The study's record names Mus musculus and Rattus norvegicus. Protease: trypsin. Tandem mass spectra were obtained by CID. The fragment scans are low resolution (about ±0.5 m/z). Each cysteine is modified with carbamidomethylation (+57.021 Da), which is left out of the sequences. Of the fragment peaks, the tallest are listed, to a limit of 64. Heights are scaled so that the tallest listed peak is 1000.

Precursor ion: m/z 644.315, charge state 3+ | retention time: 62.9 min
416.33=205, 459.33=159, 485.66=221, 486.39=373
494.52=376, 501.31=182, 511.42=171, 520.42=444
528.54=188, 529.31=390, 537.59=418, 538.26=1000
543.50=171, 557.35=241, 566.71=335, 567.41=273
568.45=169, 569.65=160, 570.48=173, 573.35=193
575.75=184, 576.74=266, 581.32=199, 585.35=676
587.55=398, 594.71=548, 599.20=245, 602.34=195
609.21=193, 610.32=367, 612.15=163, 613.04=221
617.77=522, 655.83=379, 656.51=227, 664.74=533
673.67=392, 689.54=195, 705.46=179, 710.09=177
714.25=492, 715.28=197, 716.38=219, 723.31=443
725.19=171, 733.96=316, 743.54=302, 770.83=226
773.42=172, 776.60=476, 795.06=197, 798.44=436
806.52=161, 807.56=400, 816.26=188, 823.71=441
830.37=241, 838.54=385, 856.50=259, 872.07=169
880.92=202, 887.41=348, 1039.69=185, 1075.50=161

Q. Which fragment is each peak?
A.
m/z 501.31: y3 +YYR
m/z 602.34: y4 +T
m/z 716.38: y5 +N
m/z 773.42: y6 +G
m/z 830.37: y7 +G
m/z 887.41: y8 +G
m/z 1075.50: y10 +ST
m/z 538.26: y10(2+)
m/z 594.71: y11(2+) +I
m/z 723.31: y14(2+) +VAS
m/z 880.92: y16(2+) +EW
m/z 486.39: b4
m/z 585.35: b5 +V
m/z 656.51: b6 +A
m/z 743.54: b7 +S
m/z 856.50: b8 +I
m/z 567.41: b5-18

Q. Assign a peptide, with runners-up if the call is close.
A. GLEWVASISTGGGNTYYR
Conf.: 0.99
Other possibilities: n/a

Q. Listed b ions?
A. b4, b5, b6, b7 and b8.

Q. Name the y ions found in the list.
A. y3, y4, y5, y6, y7, y8, y10, y11, y14 and y16.